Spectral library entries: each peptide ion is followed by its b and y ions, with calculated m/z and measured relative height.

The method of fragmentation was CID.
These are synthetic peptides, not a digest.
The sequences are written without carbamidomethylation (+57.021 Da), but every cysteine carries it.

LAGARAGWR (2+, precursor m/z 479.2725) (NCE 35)
175.12	54 y1
185.13	32 b2
242.15	19 b3
313.19	5 b4
323.18	2 y5 2+
358.70	16 y6 2+
361.20	12 y2
387.21	30 y7 2+
392.22	5 b8 2+
418.22	28 y3
422.73	32 y8 2+
469.29	58 b5
489.26	65 y4
540.33	11 b6
597.35	19 b7
645.36	5 y5
716.40	7 y6
773.42	7 y7
783.43	100 b8

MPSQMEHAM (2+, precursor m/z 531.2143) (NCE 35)
221.10	6 y2
229.10	7 b2
316.13	3 b3
358.15	8 y3
417.17	7 y7 2+
421.17	38 b7 2+
444.19	4 b4
456.69	63 b8 2+
465.69	100 y8 2+
487.20	8 y4
575.23	2 b5
618.24	16 y5
704.27	5 b6
746.30	4 y6
833.33	24 y7
841.33	13 b7
912.37	3 b8
930.38	29 y8

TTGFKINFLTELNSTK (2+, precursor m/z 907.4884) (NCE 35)
335.19	6 y3
407.19	7 b4
449.24	8 y4
526.78	2 y9 2+
535.29	7 b5
562.32	17 y5
626.83	2 b11 2+
640.35	2 y11 2+
648.37	24 b6
683.37	2 b12 2+
691.36	15 y6
704.40	21 y12 2+
740.40	2 b13 2+
762.41	10 b7
777.93	10 y13 2+
783.91	2 b14 2+
792.41	35 y7
806.44	32 y14 2+
834.44	2 b15 2+
856.96	10 y15 2+
1022.57	16 b9
1052.56	29 y9
1123.61	8 b10
1166.61	100 y10
1252.66	14 b11
1279.69	74 y11
1365.74	11 b12
1407.78	16 y12
1479.78	7 b13
1554.85	2 y13
1566.82	3 b14
1611.87	3 y14
1667.86	3 b15

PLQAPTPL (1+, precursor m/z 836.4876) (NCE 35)
330.20	2 y3
339.20	25 b3
410.24	60 b4
427.26	42 y4
498.29	31 y5
507.29	8 b5
608.34	100 b6
626.35	10 y6
705.39	35 b7
739.43	3 y7

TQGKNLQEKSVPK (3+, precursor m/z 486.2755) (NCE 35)
230.11	14 b2
244.17	10 y2
343.23	1 y3
385.71	2 b7 2+
430.27	4 y4
450.23	1 b8 2+
464.78	4 y8 2+
521.80	4 y9 2+
529.27	1 b5
557.80	1 b10 2+
558.36	3 y5
585.85	5 y10 2+
607.33	11 b11 2+
614.36	100 y11 2+
642.36	2 b6
655.86	3 b12 2+
678.39	4 y12 2+
687.40	6 y6
770.42	1 b7
899.46	1 b8

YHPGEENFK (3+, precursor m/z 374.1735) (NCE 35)
147.11	8 y1
204.62	3 y3 2+
228.11	3 b4 2+
269.14	9 y4 2+
292.63	48 b5 2+
294.18	21 y2
301.13	65 b2
333.66	4 y5 2+
357.15	45 b6 2+
362.17	100 y6 2+
408.22	47 y3
410.70	64 y7 2+
414.17	9 b7 2+
455.20	10 b4
479.22	10 y8 2+
487.70	2 b8 2+
537.27	42 y4
584.25	17 b5
666.31	2 y5
713.29	3 b6

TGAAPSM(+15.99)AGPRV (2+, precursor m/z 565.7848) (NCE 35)
230.11	20 b3
274.19	2 y2
301.15	21 b4
367.19	2 y7 2+
371.24	4 y3
415.71	31 y8 2+
428.26	10 y4
451.23	29 y9 2+
485.24	5 b6
486.75	14 y10 2+
499.30	10 y5
507.25	20 b11 2+
515.26	7 y11 2+
632.27	2 b7
646.33	3 y6
703.31	4 b8
733.37	4 y7
760.33	4 b9
830.42	100 y8
901.46	8 y9

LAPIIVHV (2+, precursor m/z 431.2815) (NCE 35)
185.13	5 b2
339.22	100 y6 2+
372.74	1 b7 2+
677.43	13 y6

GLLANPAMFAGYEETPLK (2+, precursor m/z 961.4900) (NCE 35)
284.20	2 b3
355.23	4 b4
357.25	11 y3
458.30	9 y4
469.28	9 b5
566.33	2 b6
587.34	5 y5
637.37	3 b7
716.38	14 y6
727.36	19 y13 2+
768.41	13 b8
784.38	12 y14 2+
819.90	2 y15 2+
876.44	11 y16 2+
879.45	11 y7
915.48	16 b9
932.98	1 y17 2+
936.47	46 y8
986.51	10 b10
1007.50	40 y9
1043.53	4 b11
1154.57	51 y10
1206.60	6 b12
1285.61	19 y11
1335.64	3 b13
1356.65	7 y12
1453.70	100 y13
1464.68	6 b14
1565.73	11 b15
1567.75	22 y14
1638.78	4 y15
1775.87	2 b17